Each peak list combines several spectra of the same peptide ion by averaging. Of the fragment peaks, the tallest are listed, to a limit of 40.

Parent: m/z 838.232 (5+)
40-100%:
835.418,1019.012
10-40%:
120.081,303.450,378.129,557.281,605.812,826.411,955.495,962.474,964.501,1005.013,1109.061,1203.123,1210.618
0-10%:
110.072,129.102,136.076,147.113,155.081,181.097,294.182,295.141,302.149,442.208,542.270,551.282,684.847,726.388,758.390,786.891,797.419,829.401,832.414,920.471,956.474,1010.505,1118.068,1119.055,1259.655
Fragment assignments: 147.113 [y_1 +K], 542.270 [y_5], 726.388 [y_7 +AL], 797.419 [y_8 +A], 955.495 [y_10 +GT], 557.281 [y_12++ +SA], 1210.618 [y_13 +P], 605.812 [y_13++], 684.847 [y_15++ +SA], 758.390 [y_16++ +F], 786.891 [y_17++ +G], 835.418 [y_18++ +P], 920.471 [y_20++ +GL], 962.474 [b_17++], 1019.012 [b_18++ +I], 1118.068 [b_20++ +PT], 1203.123 [b_22++ +IG], 1259.655 [b_23++ +L], 129.102 [y_1-H2O], 826.411 [y_18-H2O++], 1010.505 [b_18-NH3++], 1109.061 [b_20-H2O++], 155.081 [PG internal], 302.149 [PGF internal], 110.072 [H immonium], 120.081 [F immonium], 136.076 [Y immonium]
Leading candidate: LYLNYLHVTQHNTPDGGIPTIGLPGFSAPSAGTAALNHSGK [90%]
Modified residues: none
Formula: C188H288N52O57
Explained intensity: 78%
Order not shown by the fragments: L1-G17, P19-T20, S27-A28, S30-A31, G32-T33, A35-L36, N37-G40

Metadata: Sample species: Escherichia coli. Spectra were acquired by HCD fragmentation.